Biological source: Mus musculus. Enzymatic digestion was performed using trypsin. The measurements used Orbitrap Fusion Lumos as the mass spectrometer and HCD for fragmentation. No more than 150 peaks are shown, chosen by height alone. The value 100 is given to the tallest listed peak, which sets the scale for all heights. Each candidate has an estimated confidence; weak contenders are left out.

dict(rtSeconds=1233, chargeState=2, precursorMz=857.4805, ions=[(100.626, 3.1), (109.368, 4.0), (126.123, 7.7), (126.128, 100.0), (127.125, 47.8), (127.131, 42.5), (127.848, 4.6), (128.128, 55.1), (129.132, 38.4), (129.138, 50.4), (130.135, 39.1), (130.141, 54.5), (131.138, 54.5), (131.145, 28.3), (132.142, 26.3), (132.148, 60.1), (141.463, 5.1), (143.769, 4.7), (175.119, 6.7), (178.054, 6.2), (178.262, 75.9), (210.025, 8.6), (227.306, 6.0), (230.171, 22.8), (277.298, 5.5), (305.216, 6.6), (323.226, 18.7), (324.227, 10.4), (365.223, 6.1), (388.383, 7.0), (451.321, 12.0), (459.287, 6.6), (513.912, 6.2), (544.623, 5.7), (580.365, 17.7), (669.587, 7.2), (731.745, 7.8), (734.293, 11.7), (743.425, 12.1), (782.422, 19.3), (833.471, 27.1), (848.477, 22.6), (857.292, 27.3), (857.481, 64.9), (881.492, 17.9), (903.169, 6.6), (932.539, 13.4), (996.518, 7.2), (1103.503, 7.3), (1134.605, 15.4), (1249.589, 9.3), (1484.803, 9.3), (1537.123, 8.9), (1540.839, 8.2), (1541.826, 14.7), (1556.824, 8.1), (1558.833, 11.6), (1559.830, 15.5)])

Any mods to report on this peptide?
Yes. Modification(s): a TMTpro tag on K4 and a TMTpro tag on K10.

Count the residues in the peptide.
10 residues.

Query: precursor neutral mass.
1712.946 Da = 2 × (m/z − 1.00728).

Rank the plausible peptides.
EVGK(+304.21)DVSDEK(+304.21)
How sure: 99%

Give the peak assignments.
- y1 +K(+304.21), 451.321
- y2 +E, 580.365
- y4 +SD, 782.422
- y5 +V, 881.492
- y6 +D, 996.518
- y8^2 +GK(+304.21), 743.425
- b5, 833.471
- b6 +V, 932.539
- b8 +SD, 1134.605
- parent-H2O^2, 848.477
- parent^2, 857.481
- tag ion, 305.216
- reporter ion, 126.123
- reporter ion, 126.128
- reporter ion, 127.125
- reporter ion, 127.131
- reporter ion, 128.128
- reporter ion, 129.132
- reporter ion, 129.138
- reporter ion, 130.135
- reporter ion, 130.141
- reporter ion, 131.138
- reporter ion, 131.145
- reporter ion, 132.142
- reporter ion, 132.148

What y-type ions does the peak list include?
y1, y2, y4, y5, y6 and y8.